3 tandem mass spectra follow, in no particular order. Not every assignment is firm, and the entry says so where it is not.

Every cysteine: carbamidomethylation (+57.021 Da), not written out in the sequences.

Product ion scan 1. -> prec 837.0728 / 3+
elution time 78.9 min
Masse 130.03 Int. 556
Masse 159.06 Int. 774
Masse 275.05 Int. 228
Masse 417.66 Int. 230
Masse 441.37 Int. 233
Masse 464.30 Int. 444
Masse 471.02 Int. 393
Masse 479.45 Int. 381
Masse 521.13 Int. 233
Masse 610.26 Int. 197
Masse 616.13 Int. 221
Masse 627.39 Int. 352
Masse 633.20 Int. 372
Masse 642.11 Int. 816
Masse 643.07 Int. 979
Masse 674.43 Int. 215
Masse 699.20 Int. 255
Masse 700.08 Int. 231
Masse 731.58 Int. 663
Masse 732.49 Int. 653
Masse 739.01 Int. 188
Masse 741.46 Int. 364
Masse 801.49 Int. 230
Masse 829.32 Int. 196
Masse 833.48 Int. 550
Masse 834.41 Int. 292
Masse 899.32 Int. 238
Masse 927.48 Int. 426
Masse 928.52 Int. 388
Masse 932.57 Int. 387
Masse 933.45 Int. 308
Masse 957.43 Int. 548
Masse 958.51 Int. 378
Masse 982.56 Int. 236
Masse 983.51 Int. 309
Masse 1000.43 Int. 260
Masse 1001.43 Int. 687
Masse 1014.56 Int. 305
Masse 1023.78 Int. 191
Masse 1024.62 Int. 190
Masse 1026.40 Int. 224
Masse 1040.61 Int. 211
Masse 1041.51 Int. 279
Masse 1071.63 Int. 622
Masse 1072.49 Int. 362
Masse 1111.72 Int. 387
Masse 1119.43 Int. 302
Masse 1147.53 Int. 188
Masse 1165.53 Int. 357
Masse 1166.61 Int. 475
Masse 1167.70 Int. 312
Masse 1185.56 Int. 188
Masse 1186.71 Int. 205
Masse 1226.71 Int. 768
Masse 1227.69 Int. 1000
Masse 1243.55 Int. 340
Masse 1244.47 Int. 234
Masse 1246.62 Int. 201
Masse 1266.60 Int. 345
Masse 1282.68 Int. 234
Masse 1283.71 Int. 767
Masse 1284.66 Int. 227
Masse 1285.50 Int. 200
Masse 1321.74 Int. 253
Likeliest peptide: KIDAAQNWLADPN(+0.98)GGPEGEEQIR
Probability correct: 0.90
Mass error: +3.4 ppm
Protein: Vinculin (VCL, P18206)
Order not shown by the fragments: K1-A4, A5-Q6, A10-D11, P16-E17, E19-R23
Interpreted peaks:
y_5	674.43
y_6	731.58
y_8	957.43
y_8^2+	479.45
y_9	1014.56
y_10	1071.63
y_11	1186.71
y_12	1283.71
y_19^2+	1041.51
b_6	627.39
b_7	741.46
b_8	927.48
b_8^2+	464.30
b_9	1040.61
b_9^2+	521.13
b_11	1226.71
b_10 or b_21^2+	1111.72
imm(W)	159.06
y_8 13C	958.51
y_10 13C	1072.49
y_12 13C	1284.66

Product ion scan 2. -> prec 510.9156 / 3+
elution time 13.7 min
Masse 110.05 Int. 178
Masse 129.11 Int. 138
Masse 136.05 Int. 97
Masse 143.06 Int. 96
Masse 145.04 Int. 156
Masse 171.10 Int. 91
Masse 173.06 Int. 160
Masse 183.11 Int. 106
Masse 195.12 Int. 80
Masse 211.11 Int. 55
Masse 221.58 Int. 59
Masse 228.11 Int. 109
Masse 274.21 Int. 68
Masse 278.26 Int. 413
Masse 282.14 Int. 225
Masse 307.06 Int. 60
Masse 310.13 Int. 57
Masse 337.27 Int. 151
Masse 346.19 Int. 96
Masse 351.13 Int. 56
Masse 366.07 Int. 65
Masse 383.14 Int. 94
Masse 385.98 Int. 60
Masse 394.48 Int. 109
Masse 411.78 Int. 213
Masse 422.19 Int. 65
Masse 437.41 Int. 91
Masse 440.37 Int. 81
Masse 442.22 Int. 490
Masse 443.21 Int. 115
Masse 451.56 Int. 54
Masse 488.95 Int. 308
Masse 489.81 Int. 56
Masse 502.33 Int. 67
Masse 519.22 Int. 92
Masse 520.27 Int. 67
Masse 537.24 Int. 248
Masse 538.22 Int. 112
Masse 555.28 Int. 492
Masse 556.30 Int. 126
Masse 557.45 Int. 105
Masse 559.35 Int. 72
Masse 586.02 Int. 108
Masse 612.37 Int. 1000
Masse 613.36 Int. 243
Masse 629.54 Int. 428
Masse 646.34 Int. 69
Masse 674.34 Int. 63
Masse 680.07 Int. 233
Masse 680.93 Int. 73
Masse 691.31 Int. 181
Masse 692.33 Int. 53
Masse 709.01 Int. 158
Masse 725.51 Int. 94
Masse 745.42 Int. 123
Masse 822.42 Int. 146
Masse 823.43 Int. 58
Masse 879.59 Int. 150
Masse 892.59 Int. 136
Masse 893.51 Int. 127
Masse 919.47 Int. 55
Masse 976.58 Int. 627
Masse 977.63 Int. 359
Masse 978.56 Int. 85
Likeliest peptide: DGTSGHPGPIGP(+15.99)P(+15.99)GPR
Probability correct: 0.70
Interpreted peaks:
y_4	442.22
y_4^2+	221.58
y_6	612.37
y_7	725.51
y_8	822.42
y_8^2+	411.78
y_9	879.59
y_9^2+	440.37
y_10	976.58
y_12^2+	586.02
y_13^2+	629.54
y_14^2+	680.07
b_2	173.06
b_3	274.21
b_10	919.47
b_8-18	691.31
b_8-18^2+	346.19
a_2	145.04
b_6^2+ or y_5^2+	278.26
y_10^2+ or b_11^2+	488.95
b_6-18 or y_5-18	537.24
y_5 or b_6	555.28
imm(H)	110.05
y_4 13C	443.21
y_6 13C	613.36
b_8-18 13C	692.33
y_8 13C	823.43
y_10 13C	977.63

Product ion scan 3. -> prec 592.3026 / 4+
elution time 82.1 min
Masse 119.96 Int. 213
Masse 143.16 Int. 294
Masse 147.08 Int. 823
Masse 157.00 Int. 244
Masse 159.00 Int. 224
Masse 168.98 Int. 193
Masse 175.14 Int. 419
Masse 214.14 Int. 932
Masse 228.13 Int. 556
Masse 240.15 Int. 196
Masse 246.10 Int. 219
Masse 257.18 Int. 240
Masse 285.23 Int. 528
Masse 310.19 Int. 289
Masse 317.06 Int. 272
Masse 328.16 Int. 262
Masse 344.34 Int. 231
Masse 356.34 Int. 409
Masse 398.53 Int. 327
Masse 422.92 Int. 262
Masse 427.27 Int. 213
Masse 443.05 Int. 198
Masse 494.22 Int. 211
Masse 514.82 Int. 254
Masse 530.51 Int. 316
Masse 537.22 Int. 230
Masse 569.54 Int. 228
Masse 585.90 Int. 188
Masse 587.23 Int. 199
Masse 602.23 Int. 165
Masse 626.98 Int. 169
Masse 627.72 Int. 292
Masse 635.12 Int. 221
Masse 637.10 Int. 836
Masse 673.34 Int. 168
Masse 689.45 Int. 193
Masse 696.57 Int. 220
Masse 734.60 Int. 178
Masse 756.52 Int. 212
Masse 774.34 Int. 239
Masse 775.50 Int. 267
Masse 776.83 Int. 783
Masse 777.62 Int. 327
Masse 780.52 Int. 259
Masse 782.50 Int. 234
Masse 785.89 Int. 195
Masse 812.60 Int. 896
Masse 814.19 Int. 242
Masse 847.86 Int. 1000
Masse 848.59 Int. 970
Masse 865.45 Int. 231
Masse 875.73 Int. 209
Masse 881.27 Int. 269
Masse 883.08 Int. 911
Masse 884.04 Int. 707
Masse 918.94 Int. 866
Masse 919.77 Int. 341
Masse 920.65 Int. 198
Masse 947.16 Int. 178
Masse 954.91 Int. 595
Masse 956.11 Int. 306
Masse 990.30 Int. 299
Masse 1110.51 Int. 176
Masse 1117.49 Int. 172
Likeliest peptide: SSAAAAAAAAAGQIHHVTQN(+0.98)GGLYK
Probability correct: 0.95
Mass error: +1.6 ppm
Protein: Serine palmitoyltransferase 2 (SPTLC2, O15270)
Order not shown by the fragments: G12-H15, H16-V17, Q19-N20, G21-L23
Interpreted peaks:
y_1	147.08
y_2	310.19
y_5	537.22
y_7	780.52
y_8	881.27
y_10	1117.49
y_14^2+	776.83
y_15^2+	812.60
y_16^2+	847.86
y_18^2+	918.94
y_19^2+	954.91
y_19^3+	637.10
y_20^2+	990.30
b_2	175.14
b_3	246.10
b_4	317.06
b_7	530.51
b_24^2+	1110.51
b_2-18	157.00
b_3-18	228.13
b_12-18^2+	427.27
b_17-18^2+	734.60

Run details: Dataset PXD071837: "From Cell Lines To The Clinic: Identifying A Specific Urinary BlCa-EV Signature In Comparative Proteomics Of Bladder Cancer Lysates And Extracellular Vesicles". This one is from Homo sapiens. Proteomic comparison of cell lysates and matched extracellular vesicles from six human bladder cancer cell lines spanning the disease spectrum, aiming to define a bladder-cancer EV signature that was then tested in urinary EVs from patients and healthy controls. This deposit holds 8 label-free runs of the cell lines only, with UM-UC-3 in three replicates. Enzyme: trypsin. How were the spectra acquired? On Orbitrap Eclipse, using HCD. Fragment masses are of low resolution, good to about 0.5 m/z.